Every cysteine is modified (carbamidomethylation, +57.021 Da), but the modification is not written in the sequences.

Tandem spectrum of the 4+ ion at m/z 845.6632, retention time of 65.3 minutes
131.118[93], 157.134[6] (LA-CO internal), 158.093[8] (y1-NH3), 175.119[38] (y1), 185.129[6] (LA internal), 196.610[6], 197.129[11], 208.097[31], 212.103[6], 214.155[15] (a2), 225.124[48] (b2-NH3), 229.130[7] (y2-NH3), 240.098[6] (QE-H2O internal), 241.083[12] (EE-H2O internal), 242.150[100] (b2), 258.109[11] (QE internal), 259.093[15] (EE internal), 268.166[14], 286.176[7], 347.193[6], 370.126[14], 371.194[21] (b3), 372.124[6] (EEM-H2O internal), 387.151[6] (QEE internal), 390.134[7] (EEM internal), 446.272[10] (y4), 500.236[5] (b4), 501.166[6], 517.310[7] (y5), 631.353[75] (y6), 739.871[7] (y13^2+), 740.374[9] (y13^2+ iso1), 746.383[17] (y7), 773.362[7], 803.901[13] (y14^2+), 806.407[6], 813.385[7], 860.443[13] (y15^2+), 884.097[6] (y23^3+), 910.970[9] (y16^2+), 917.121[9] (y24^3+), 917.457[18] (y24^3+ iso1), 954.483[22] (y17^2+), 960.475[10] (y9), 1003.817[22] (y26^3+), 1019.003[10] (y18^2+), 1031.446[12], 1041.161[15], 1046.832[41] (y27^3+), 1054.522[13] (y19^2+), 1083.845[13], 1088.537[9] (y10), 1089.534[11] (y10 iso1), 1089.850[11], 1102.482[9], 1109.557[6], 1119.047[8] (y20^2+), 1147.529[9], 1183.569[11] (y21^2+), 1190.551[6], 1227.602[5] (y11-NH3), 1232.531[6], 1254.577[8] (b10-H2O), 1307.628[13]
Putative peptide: LQEEMVQREEAESTLQSFRQDVDNASLAR
Reliability: almost certain
Close rivals: n/a
PTMs: none
Explained intensity: 68%
Backbone bonds with an ion: 21 of 28
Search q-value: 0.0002
Measured neutral mass: 3378.624 Da
Residues whose order the peaks leave open: L1-Q2, Q7-R8, S17-R19, D21-V22, S26-A28

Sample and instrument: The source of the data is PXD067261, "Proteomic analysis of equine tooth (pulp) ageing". The sample was sourced from Equus caballus. The sample: material: dental pulp of cheek tooth; extract: guanidine hydrochloride extract. The digest was prepared with trypsin. Which instrument? Q Exactive HF.